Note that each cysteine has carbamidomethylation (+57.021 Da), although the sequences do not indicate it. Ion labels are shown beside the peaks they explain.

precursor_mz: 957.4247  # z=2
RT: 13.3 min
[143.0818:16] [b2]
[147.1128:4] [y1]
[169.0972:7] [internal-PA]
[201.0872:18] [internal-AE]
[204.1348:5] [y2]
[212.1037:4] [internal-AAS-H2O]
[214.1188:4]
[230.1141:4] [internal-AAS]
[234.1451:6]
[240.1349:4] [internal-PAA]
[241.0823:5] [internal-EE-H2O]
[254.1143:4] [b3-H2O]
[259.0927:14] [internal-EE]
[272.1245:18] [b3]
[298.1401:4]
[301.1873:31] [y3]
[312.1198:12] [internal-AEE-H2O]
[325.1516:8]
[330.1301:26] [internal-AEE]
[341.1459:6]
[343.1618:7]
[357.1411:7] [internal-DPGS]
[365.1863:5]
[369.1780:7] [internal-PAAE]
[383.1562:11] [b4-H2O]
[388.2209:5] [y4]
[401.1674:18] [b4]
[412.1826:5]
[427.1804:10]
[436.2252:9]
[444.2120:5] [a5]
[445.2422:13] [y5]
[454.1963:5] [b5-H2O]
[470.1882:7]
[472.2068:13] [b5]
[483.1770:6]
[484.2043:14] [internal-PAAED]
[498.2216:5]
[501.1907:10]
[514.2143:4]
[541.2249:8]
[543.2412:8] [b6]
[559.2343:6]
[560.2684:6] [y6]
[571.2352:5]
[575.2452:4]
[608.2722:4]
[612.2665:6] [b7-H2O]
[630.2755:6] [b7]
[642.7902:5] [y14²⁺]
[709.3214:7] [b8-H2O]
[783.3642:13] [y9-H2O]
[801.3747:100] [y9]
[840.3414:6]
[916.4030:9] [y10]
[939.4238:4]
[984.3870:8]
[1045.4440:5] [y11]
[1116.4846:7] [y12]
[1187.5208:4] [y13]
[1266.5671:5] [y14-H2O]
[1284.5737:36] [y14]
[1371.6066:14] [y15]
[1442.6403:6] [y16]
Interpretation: AAEEAASPAAEDPGSDGSPGK
ID confidence: near certain
Alternatives: nothing close
Monoisotopic mass: 1912.8286 Da
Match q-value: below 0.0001
Species: Felis catus
Precursor neutral mass: 1912.835 Da

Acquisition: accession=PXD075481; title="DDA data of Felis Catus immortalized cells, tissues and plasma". The sample is from Felis catus. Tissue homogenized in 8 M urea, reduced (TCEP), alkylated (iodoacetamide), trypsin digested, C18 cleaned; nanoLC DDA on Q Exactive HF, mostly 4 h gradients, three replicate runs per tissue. Sample details: material: brain tissue; health: healthy. Peptides were generated by digestion with trypsin. For these measurements the instrument was Q Exactive HF and fragmentation was done by HCD.